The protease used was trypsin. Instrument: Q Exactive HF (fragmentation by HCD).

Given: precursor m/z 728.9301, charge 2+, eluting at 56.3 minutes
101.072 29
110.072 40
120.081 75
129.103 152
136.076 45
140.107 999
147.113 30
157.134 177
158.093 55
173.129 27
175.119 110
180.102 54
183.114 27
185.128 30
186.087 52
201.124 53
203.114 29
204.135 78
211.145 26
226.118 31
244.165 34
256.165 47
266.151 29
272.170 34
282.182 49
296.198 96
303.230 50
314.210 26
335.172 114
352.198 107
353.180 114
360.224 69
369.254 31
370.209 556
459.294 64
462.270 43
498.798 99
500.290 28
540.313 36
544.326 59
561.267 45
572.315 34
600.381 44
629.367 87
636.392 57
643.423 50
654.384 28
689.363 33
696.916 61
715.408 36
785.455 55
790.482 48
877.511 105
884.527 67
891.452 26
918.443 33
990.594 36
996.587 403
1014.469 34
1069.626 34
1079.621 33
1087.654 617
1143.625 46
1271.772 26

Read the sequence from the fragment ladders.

The neutral mass of the precursor (m/z 728.9301, 2+) is 1455.846 Da.

y ions in order from the C-terminus, measured from water plus a proton (19.018):
y1 147.113: +128.095 = K
y2 204.135: +57.022 = G
y 360.224: +156.089 = possibly R, or G + V (order not shown)
y 459.294: +99.070 = V
y 643.423: +184.129 = possibly A + L/I (order not shown)
y 790.482: +147.059 = F
y 877.511: +87.029 = S
y 990.594: +113.083 = L/I
y 1087.654: +97.060 = P
y 1271.772: +184.118 = possibly A + L/I (order not shown)
Gap between the last y ion and the whole peptide (MH+): 185.08 = possibly A + N, or G + Q (order not shown)

In the b series, reading runs from the N-terminus and begins at a proton (1.007):
b2 186.087: +185.080 = possibly A + N, or G + Q (order not shown)
b 370.209: +184.122 = possibly A + L/I (order not shown)

The steps fix {185.080}{184.122}PLSF{184.129}V{156.089}GK, where a mass stands for residues that they leave open. L = Leu or Ile.

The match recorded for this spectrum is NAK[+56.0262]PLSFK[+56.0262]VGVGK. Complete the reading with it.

NA accounts for the 185.080 gap (calc. 185.080).
K[+56.0262] accounts for the 184.122 gap (calc. 184.121).
K[+56.0262] accounts for the 184.129 gap (calc. 184.121).
GV accounts for the 156.089 gap (calc. 156.090).
Total: 1455.845 Da calculated, 1455.846 Da from the precursor.

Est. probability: 90%
Marked peaks: 1087.654: y10, 370.209: b3, 129.103: y1-H2O, 353.180: b3-NH3, 352.198: b3-H2O, 877.511: y8, 629.367: internal PLSFK[+56.0262], 204.135: y2, 120.081: imm F, 360.224: y4, 459.294: y5, 544.326: y10^2, 636.392: y11^2, 158.093: a2, 186.087: b2, 643.423: y6, 790.482: y7, 256.165: internal VGV, 540.313: b9-H2O^2, 990.594: y9, 1069.626: y10-H2O, 1079.621: b9-H2O, 147.113: y1, 1271.772: y11